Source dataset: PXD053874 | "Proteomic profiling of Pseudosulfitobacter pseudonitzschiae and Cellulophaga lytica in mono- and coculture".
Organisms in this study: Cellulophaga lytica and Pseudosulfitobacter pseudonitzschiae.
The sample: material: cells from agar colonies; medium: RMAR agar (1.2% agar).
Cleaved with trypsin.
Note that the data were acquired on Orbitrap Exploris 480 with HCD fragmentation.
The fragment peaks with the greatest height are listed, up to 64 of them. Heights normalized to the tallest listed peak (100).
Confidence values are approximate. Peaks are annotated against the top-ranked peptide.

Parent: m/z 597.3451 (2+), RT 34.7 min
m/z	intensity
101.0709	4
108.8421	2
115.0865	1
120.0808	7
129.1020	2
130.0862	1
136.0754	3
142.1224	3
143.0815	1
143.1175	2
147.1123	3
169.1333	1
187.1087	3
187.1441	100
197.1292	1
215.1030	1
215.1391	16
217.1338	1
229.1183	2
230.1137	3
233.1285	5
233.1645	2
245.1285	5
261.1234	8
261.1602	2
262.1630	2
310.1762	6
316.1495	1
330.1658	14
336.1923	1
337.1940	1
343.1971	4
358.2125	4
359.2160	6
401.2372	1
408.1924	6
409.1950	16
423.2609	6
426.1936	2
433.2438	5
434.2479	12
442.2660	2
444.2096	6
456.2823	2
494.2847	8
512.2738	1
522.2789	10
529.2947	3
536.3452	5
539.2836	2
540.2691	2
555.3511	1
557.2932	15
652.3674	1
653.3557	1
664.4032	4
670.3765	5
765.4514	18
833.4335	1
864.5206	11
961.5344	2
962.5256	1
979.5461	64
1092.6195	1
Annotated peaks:
  147.1123 y1 +K
  310.1762 y2 +Y
  423.2609 y3 +I
  536.3452 y4 +L
  664.4032 y5 +Q
  765.4514 y6 +T
  864.5206 y7 +V
  979.5461 y8 +D
  215.1391 b2 +TI
  330.1658 b3 +D
  129.1020 y1-H2O
  130.0862 y1-NH3
  961.5344 y8-H2O
  962.5256 y8-NH3
  197.1292 b2-H2O
  512.2738 b5-H2O
  187.1441 a2
  187.1087 internal-DV-CO
  215.1030 internal-DV
  229.1183 internal-ID
  230.1137 internal-TQ
  316.1495 internal-DVT
  343.1971 internal-TQL
  442.2660 internal-VTQL
  444.2096 internal-DVTQ
  456.2823 internal-TQLI
  101.0709 imm Q
  136.0754 imm Y
Match: TIDVTQLIYK
Est. probability: 99%
Lower-ranked matches: none found
Formula: C55H92N12O17 | Mass error: +4.4 ppm | Matched intensity: 66% | Bond coverage: 8 of 9 | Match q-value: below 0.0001 | Protein: Gliding motility-associated lipoprotein GldK (Celly_0759, F0RCB4) | Residues: 189-198 | Protein's organism: Cellulophaga lytica